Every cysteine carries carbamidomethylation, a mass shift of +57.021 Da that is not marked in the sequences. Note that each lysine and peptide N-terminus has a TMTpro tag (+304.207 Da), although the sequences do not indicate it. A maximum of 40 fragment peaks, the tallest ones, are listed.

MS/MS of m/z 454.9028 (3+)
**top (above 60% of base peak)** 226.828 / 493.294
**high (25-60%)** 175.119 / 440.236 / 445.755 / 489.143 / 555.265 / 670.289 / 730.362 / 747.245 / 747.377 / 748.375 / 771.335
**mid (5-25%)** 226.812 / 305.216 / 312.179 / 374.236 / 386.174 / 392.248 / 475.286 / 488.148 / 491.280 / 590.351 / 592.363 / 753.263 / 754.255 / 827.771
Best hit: STVTDDQHR
Est. probability: 0.99
Mods: only the fixed ones
Precursor error: +0.4 ppm
Intensity explained: 46%
Backbone bonds with an ion: 8 of 8
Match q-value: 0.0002
Species: Bdellovibrio bacteriovorus
Neutral mass: 1361.687 Da
Order not shown by the fragments: none
Identified fragments: 175.12 y1, 305.22 whole tag, 312.18 y2, 386.17 y6^2+, 392.25 b1, 440.24 y3, 475.29 b2-H2O, 493.29 b2, 555.27 y4, 592.36 b3, 670.29 y5, 771.34 y6

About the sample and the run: The sample analysed here came from Bdellovibrio bacteriovorus HD100. Conditions of this sample: strain: HD100 and K-12 MG1655; material: cell pellet; genotype: wild type; medium: Ca/HEPES buffer. Digestion: trypsin. Measurements were performed with Orbitrap Fusion Lumos as the instrument.